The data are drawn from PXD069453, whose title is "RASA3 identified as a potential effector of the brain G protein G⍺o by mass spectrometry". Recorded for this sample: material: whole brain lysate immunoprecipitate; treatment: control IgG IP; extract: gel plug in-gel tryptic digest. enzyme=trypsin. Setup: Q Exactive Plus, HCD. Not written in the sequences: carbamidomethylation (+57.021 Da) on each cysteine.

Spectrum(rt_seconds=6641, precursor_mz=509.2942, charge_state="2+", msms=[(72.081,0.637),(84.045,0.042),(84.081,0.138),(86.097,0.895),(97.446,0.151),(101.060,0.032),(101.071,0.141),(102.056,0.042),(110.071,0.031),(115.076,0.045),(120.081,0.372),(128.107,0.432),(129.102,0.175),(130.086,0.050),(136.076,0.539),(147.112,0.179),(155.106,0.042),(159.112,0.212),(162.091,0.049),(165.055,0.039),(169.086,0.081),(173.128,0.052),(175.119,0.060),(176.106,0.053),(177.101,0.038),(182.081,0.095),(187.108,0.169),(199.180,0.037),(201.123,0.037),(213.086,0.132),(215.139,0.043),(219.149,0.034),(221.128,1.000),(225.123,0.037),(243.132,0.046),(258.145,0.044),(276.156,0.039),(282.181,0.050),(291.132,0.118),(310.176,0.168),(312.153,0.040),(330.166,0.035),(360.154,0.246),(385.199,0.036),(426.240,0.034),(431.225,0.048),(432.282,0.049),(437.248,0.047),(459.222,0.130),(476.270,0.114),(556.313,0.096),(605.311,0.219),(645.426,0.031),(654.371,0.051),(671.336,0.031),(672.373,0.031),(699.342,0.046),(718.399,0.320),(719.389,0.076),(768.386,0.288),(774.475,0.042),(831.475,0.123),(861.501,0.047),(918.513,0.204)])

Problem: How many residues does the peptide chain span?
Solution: Peptide length = 9 residues.

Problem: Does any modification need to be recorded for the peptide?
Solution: None to report.

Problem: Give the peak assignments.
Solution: y1 +K at 147.112 | y2 +E at 276.156 | y4 +SL at 476.270 | y5 +E at 605.311 | y6 +L at 718.399 | y7 +I at 831.475 | y8 +S at 918.513 | b2 +VS at 187.108 | y1-H2O at 129.102 | y1-NH3 at 130.086 | y2-H2O at 258.145 | b3-H2O at 282.181 | a2 at 159.112 | LES-H2O internal at 312.153 | LES internal at 330.166 | imm V at 72.081 | imm E-H2O at 84.045 | imm K-NH3 at 84.081 | imm L/I at 86.097 | imm E at 102.056

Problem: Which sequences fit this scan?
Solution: VSILESLEK
Conf.: very high
Close rivals: none

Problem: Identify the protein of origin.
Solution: cAMP-dependent protein kinase type I-beta regulatory subunit (Prkar1b, P12849), residues 253 to 261.

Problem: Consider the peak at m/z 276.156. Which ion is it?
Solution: m/z 276.156 represents y2, namely the last 2 residues (EK), charge 1+.

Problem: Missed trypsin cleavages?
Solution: None present.